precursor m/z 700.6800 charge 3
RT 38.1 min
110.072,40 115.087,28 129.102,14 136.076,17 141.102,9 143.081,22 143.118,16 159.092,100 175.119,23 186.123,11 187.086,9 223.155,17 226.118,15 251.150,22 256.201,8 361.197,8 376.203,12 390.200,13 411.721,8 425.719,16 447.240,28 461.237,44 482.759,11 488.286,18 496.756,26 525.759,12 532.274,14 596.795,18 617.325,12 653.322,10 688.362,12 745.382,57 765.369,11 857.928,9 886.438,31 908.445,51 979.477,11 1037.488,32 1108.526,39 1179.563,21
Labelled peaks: y1 at 175.12 | y4 at 488.29 | y5 at 617.33 | y6 at 688.36 | y7 at 745.38 | y8 at 908.45 | y9 at 1037.49 | y10 at 1108.53 | y11 at 1179.56 | y15++ at 765.37 | y16++ at 857.93 | y17++ at 886.44 | y18++ at 979.48 | y18+++ at 653.32 | b2 at 143.08 | b9++ at 461.24 | b10++ at 496.76 | b11++ at 532.27 | b12++ at 596.80 | a2 at 115.09 | imm(H) at 110.07 | imm(Y) at 136.08 | imm(W) at 159.09
Rank 1: AAWGK[+57.0215]VGGHAAEYGAEALER
Estimated probability: 80%
Close rivals: AAWGKVGGH[+57.0215]AAEYGAEALER 10%
The site of the modification is ambiguous.
Protein: Hemoglobin subunit alpha (HBA, P01966) | Taxon: Bos taurus | Measured neutral mass: 2099.018 Da

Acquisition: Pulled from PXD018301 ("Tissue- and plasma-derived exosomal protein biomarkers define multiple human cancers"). Species listed for the study: Homo sapiens and Mus musculus. The study profiles the proteome of exosomes and exomeres from cancer cell lines, tissue explants, plasma and other bodily fluids to find pan-exosome markers and cancer-specific exosomal protein biomarkers. Peptides were produced with trypsin as the protease. The method of fragmentation was HCD.